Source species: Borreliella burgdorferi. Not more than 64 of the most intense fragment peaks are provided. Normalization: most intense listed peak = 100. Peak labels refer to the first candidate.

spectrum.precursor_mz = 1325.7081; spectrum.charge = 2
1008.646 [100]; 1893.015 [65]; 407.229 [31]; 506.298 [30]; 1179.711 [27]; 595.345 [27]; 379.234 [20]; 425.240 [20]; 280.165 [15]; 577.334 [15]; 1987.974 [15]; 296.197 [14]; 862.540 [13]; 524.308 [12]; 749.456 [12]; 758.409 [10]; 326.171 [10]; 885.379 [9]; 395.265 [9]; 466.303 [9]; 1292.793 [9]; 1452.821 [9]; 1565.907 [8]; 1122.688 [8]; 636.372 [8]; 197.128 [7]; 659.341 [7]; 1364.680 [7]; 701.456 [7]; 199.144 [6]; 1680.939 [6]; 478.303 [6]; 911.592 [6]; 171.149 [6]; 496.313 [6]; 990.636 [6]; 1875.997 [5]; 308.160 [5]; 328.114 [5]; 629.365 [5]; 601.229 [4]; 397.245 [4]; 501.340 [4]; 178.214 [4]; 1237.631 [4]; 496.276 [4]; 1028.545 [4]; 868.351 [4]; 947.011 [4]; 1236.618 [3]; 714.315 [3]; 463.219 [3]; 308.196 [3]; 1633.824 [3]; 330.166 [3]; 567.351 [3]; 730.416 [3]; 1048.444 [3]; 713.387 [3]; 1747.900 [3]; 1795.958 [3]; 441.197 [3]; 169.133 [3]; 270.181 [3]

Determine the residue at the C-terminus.
K = lysine.

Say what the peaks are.
501.340 [y4] | 701.456 [y6 +SL] | 911.592 [y8 +PL] | 1008.646 [y9 +P] | 1122.688 [y10 +N] | 1179.711 [y11 +G] | 1292.793 [y12 +I] | 1452.821 [y13 +C[Carbamidomethyl]] | 1565.907 [y14 +L] | 1680.939 [y15 +D] | 1795.958 [y16 +D] | 1893.015 [y17 +P] | 947.011 [y17^2+] | 1028.545 [y18^2+ +Y] | 326.171 [b3 +EPV] | 425.240 [b4 +V] | 524.308 [b5 +V] | 595.345 [b6 +A] | 758.409 [b7 +Y] | 990.636 [y9-18] | 1875.997 [y17-17] | 308.160 [b3-18] | 407.229 [b4-18] | 506.298 [b5-18] | 577.334 [b6-18] | 397.245 [a4] | 496.313 [a5] | 567.351 [a6] | 730.416 [a7] | 169.133 [PV-28 internal] | 171.149 [VV-28 internal] | 197.128 [PV internal] | 199.144 [VV internal] | 270.181 [VVA internal] | 296.197 [PVV internal] | 308.196 [PPL internal] | 328.114 [PDD internal] | 395.265 [PVVV internal] | 441.197 [PDDL internal] | 466.303 [PVVVA internal] | 601.229 [PDDLC[Carbamidomethyl] internal] | 629.365 [PVVVAY internal] | 636.372 [PPLSLQ internal] | 714.315 [PDDLC[Carbamidomethyl]I internal]

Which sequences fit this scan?
EPVVVAYPDDLC[Carbamidomethyl]IGNPPLSLQLIK
Probability: 99%

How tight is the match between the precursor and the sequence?
The m/z calculates to 1325.7117, so the error is -2.7 ppm.

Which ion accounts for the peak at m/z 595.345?
The peak at m/z 595.345 is b6: the first 6 residues (EPVVVA), charge 1+.

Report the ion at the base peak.
m/z 1008.646, ion y9, the last 9 residues (PPLSLQLIK), charge 1+.